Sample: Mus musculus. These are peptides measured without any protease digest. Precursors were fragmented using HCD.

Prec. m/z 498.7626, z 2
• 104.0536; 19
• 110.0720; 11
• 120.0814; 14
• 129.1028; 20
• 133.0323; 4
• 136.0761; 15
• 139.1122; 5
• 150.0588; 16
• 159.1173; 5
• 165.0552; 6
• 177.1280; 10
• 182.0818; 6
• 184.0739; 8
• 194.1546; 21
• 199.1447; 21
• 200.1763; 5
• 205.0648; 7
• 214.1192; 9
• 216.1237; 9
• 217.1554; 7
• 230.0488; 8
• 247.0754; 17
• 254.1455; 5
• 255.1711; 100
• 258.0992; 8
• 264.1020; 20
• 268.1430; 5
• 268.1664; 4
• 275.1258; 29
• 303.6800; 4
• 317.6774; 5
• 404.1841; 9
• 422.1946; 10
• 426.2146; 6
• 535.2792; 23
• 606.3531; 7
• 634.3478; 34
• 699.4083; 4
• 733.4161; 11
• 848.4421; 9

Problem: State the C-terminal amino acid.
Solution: M = methionine.

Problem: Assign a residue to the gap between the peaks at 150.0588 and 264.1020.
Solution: The step is 114.0432; asparagine (N) has residue mass 114.0429 and matches it.

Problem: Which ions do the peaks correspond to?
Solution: 150.0588 (y1) | 264.1020 (y2) | 275.1258 (b2) | 422.1946 (b3) | 535.2792 (b4) | 268.1430 (b4(2+)) | 634.3478 (b5) | 317.6774 (b5(2+)) | 733.4161 (b6) | 247.0754 (y2-NH3) | 404.1841 (b3-H2O) | 606.3531 (a5) | 199.1447 (VV internal) | 214.1192 (VN internal) | 104.0536 (imm M) | 110.0720 (imm H) | 120.0814 (imm F)

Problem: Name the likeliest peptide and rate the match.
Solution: HHFLVVNM
Match probability: 0.99